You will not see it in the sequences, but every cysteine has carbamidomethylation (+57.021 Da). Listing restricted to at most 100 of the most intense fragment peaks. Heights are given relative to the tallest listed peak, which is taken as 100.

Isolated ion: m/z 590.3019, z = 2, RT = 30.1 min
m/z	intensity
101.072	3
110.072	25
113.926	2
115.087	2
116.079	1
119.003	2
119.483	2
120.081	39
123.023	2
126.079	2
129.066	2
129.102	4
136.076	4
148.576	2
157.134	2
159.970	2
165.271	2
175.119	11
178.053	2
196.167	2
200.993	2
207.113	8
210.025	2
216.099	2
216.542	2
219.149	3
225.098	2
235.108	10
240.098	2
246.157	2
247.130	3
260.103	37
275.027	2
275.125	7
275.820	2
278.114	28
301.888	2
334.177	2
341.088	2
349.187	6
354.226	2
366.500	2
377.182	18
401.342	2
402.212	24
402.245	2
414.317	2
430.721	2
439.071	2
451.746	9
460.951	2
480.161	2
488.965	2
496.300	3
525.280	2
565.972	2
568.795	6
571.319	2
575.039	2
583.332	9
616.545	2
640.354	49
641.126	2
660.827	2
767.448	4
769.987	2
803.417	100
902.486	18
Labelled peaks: y1 +R at 175.12, y2 +A at 246.16, y4 +HL at 496.30, y5 +S at 583.33, y6 +G at 640.35, y7 +Y at 803.42, y7++ at 402.21, y8 +V at 902.49, y8++ at 451.75, y9++ +F at 525.28, b2 +(carb)-SF at 278.11, b3 +V at 377.18, b2-H2O at 260.10, a3 at 349.19, int(SH) at 225.10, imm. H at 110.07, imm. F at 120.08, imm. Y at 136.08
Peptide candidates:
- (carb)-SFVYGSHLAR (confidence 99%)
Modified residues: carbamylation on the N-terminus
Molecular formula: C53H78N16O15
Precursor error: +5.1 ppm
Share of listed intensity explained: 76%
From protein: Zinc finger protein 316 (ZNF316, A6NFI3)
Protein's organism: Homo sapiens
Observed mass: 1178.589 Da
Residues the ladder does not order: H7-L8

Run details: Sampled organism(s): Homo sapiens. Conditions of this sample: strain: U2OS; material: cells; method: Q Exactive HF; fraction: F5. Proteins were digested with trypsin. The spectra were recorded with HCD fragmentation.